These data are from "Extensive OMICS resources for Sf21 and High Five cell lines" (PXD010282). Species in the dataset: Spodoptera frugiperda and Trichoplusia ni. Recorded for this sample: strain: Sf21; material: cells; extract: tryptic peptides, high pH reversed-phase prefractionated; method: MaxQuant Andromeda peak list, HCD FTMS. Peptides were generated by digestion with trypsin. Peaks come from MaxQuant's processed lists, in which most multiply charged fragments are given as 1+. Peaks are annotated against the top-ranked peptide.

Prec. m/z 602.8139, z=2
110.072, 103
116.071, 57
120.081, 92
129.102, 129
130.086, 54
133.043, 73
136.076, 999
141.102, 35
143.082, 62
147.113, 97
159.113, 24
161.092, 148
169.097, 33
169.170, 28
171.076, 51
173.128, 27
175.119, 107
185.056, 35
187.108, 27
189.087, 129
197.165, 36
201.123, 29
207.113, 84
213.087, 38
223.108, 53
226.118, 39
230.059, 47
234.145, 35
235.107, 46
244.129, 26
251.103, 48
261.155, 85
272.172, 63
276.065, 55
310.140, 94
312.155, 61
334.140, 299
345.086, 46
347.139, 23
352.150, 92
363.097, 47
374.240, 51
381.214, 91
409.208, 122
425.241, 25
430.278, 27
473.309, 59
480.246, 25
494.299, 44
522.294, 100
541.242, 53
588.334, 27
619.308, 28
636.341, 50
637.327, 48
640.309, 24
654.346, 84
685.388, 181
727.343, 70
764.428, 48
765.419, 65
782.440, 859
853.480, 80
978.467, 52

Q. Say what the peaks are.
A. 147.11 [y1 +K]; 261.16 [y2 +N]; 374.24 [y3 +L]; 473.31 [y4 +V]; 588.33 [y5 +D]; 685.39 [y6 +P]; 782.44 [y7 +P]; 853.48 [y8 +A]; 189.09 [b2 +TS]; 352.15 [b3 +Y]; 129.10 [y1-H2O]; 130.09 [y1-NH3]; 244.13 [y2-NH3]; 764.43 [y7-H2O]; 765.42 [y7-NH3]; 171.08 [b2-H2O]; 334.14 [b3-H2O]; 161.09 [a2]; 141.10 [internal AP-CO]; 169.10 [internal AP]; 207.11 [internal YA-CO]; 213.09 [internal PD]; 223.11 [internal SY-CO]; 235.11 [internal YA]; 251.10 [internal SY]; 310.14 [internal PPD]; 312.16 [internal PDV]; 409.21 [internal PPDV]; 425.24 [internal PDVL]; 522.29 [internal PPDVL]; 136.08 [immonium Y]

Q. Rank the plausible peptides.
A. TSYAPPDVLNK, 0.99